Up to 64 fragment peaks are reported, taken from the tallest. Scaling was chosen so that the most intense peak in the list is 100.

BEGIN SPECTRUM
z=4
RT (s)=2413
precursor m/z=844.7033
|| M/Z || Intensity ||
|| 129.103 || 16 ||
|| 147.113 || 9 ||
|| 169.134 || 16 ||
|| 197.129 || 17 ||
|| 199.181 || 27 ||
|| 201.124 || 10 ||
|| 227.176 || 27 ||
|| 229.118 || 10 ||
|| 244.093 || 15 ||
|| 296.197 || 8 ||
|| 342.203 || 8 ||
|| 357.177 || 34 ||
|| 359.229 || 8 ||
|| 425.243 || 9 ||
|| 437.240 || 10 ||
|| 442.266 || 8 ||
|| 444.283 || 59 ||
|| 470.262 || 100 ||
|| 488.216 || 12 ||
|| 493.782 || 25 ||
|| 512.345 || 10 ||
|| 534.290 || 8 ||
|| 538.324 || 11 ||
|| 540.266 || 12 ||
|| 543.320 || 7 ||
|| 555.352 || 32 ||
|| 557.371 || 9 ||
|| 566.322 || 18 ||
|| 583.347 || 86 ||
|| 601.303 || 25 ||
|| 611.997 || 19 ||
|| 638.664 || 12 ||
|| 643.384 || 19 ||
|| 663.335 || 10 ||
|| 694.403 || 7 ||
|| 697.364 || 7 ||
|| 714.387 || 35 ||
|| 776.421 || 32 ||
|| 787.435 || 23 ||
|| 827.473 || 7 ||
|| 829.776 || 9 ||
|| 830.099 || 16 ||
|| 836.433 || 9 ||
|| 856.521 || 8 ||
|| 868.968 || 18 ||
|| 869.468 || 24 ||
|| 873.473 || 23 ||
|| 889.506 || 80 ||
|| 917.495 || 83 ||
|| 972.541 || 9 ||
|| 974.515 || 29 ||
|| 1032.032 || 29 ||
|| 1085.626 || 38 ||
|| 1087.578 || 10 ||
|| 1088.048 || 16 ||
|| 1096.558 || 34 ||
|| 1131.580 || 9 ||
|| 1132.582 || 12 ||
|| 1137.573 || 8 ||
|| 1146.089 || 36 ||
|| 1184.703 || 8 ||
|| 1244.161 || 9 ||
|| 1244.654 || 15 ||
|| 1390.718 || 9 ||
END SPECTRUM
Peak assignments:
mz,ion
147.113,y1 +K
444.283,y4 +PSL
557.371,y5 +L
856.521,y8 +GEI
694.403,y12^2
787.435,y14^2 +GE
868.968,y15^2 +Y
917.495,y16^2 +P
611.997,y16^3
974.515,y17^2 +N
1032.032,y18^2 +D
1096.558,y19^2 +E
1146.089,y20^2 +V
1244.161,y22^2 +PV
829.776,y22^3
227.176,b2 +II
776.421,b6
889.506,b7 +I
493.782,b8^2 +P
1085.626,b9 +V
543.320,b9^2
1184.703,b10 +V
129.103,y1-H2O
1088.048,y19-NH3^2
1137.573,y20-NH3^2
199.181,a2
169.134,PV-CO internal
197.129,PV internal
201.124,SL internal
229.118,VE internal
296.197,PVV internal
425.243,PVVE internal
540.266,PVVED internal
869.468,y15^2+i
1244.654,y22^2+i
Hits:
1. IIEKYEIPVVEDNPYGELRFDGEILPSLK | almost certain
Chemical formula: C156H243N35O48; Calculated mass: 3374.7650 Da; Matched intensity: 58%; Bonds covered: 16 of 28; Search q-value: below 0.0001; Source protein: Aminotransferase (Subgroup I) (MMP0096, Q6M122); Protein positions: 193-221; Taxon: Methanococcus maripaludis; Order not fixed by the main ion series: E3-E6, G16-E17, L18-D21, G22-I24, P26-L28

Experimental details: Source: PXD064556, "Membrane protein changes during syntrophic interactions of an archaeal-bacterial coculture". The study's record names Nitratidesulfovibrio vulgaris str. Hildenborough and Methanococcus maripaludis S2. Protein digestion was performed with trypsin. Run on Orbitrap Exploris 480, fragmented with HCD.